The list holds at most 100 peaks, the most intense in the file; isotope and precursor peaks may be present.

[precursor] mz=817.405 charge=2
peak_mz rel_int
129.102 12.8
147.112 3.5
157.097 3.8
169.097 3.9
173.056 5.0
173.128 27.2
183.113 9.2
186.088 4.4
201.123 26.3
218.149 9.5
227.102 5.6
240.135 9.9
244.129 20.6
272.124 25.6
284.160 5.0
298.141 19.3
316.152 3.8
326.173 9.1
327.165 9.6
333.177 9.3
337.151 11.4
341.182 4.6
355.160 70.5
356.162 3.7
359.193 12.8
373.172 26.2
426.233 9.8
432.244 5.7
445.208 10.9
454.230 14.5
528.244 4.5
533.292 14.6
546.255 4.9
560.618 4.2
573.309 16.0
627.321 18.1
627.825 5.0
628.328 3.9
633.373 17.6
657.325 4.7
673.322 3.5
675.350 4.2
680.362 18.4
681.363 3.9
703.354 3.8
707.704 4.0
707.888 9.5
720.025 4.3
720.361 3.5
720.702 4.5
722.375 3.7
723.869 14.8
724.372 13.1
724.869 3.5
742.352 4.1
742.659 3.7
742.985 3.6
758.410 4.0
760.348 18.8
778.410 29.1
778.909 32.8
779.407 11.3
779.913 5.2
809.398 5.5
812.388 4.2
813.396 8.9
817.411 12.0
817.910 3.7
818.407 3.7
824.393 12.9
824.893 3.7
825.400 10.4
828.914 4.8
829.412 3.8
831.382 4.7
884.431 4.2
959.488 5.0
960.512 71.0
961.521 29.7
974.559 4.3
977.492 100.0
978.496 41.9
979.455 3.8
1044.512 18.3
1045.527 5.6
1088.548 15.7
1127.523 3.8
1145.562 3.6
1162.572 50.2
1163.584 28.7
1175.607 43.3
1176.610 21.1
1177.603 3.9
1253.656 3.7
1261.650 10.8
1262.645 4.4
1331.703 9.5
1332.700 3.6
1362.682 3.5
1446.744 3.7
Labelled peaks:
mz,ion
147.11,y(1)
218.15,y(2)
333.18,y(3)
432.24,y(4)
533.29,y(5)
680.36,y(6)
809.40,y(7)
977.49,y(9)
1162.57,y(11)
1261.65,y(12)
1362.68,y(13)
173.06,b(2)
272.12,b(3)
373.17,b(4)
657.33,b(7)
129.10,y(1)-H2O
201.12,y(2)-NH3
316.15,y(3)-NH3
959.49,y(9)-H2O
1145.56,y(11)-NH3
722.38,y(14)-H2O++
355.16,b(4)-H2O
454.23,b(5)-H2O
244.13,a(3)
817.41,prec++
157.10,internal-GV
169.10,internal-PA
186.09,internal-GQ
298.14,internal-PAE
445.21,internal-PAEF
546.26,internal-PAEFT
356.16,b(4)-H2O M+1
681.36,y(6) M+1
817.91,prec++ M+1
818.41,prec++ M+2
978.50,y(9) M+1
1163.58,y(11) M+1
1262.65,y(12) M+1
Best candidate: DGVTVGQPAEFTVDAK
Conf.: 99%
Could also be: none
PTMs: none | Matched intensity: 48% | Bond coverage: 12 of 15 | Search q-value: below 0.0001 | Taxon: Dreissena polymorpha | Stretches of unproven order: D1-G2, G6-Q7, P8-A9

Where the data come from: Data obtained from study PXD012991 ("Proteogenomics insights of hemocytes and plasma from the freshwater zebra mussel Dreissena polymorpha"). The sample under study is from Dreissena polymorpha. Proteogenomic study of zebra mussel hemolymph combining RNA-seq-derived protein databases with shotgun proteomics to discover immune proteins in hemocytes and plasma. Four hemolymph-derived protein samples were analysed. The protease used was trypsin. Spectra were acquired on Q Exactive.